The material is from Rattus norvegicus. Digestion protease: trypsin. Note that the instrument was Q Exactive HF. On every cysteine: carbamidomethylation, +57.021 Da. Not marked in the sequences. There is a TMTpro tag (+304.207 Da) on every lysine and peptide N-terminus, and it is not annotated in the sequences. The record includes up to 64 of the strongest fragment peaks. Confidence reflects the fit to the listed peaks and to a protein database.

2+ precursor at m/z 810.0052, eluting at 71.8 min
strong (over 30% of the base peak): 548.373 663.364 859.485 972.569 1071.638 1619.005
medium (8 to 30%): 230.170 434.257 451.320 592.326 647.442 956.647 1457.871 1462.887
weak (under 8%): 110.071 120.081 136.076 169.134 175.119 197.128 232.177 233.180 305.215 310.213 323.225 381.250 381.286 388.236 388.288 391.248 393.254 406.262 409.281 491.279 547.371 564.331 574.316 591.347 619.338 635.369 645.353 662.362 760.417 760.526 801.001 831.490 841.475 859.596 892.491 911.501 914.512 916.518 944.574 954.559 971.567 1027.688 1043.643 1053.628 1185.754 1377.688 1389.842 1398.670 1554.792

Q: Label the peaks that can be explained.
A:
* 548.373 = y2
* 1619.005 = precursor
* 663.364 = b4
* 1071.638 = b8
* 972.569 = b7
* 859.485 = b6
* 592.326 = b3
* 956.647 = y6
* 647.442 = y3
* 434.257 = b1
* 451.320 = y1
* 760.526 = y4
* 831.490 = a6
* 635.369 = a4
* 760.417 = b5
* 305.215 = whole tag
* 645.353 = b4-H2O
* 310.213 = int(PVL)
* 564.331 = a3
* 944.574 = a7
* 1043.643 = a8
* 491.279 = b2
* 406.262 = a1
* 197.128 = int(PV)
* 801.001 = precursor-H2O(2+)
* 1027.688 = y7
* 574.316 = b3-H2O
* 1053.628 = b8-H2O
* 169.134 = int(PV-CO)
* 409.281 = int(PVLV)
* 954.559 = b7-H2O
* 1185.754 = y9
* 841.475 = b6-H2O
* 381.250 = int(APVL)
* 859.596 = y5

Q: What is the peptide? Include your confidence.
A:
1. EGTAPVLVPK - confident, 99%

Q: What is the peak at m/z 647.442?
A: It is y3 at m/z 647.442: the last 3 residues (VPK), charge 1+.